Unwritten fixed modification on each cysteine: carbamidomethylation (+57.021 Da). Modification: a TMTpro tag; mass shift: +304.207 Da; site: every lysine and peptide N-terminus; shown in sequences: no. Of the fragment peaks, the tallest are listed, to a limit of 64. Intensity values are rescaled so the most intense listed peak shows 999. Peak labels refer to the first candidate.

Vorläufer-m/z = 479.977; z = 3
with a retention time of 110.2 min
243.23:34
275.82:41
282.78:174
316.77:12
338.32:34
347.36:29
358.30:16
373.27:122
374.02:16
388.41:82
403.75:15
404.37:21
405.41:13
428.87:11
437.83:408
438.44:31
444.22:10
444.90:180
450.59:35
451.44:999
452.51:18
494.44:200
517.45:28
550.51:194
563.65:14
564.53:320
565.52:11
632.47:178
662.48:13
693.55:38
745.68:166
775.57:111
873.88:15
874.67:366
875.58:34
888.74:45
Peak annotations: 282.78 y2^2, 347.36 y3^2, 373.27 b4^2, 404.37 b1, 437.83 b5^2, 451.44 y1, 452.51 y1 isotope, 494.44 b6^2, 517.45 b2, 564.53 y2, 565.52 y2 isotope, 632.47 b3, 693.55 y3, 745.68 b4, 874.67 b5, 875.58 b5 isotope
Best candidate: VLDLELK
ID confidence: 0.99
Theoretical neutral mass: 1436.9100 Da
Backbone bonds with an ion: 6 of 6
Taxon: Homo sapiens
Stretches of unproven order: none

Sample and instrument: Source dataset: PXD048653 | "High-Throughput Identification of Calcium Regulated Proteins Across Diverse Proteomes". Sample: Homo sapiens. HEK293T lysate mixed with EGTA, CaCl2, MgCl2 or both, heated 42-62 °C, soluble fraction collected; reduced, alkylated, SP3 cleanup, LysC/trypsin digestion, TMTpro labelling, fractionation; Orbitrap Eclipse LC-MS/MS. Experimental condition: strain: HEK293T; material: cell lysate, soluble fraction after heating; treatment: thermal gradient 42-62 °C (PISA). Peptides were produced with trypsin as the protease. Acquired on Orbitrap Eclipse with CID. Fragment m/z values are accurate only to about 0.5.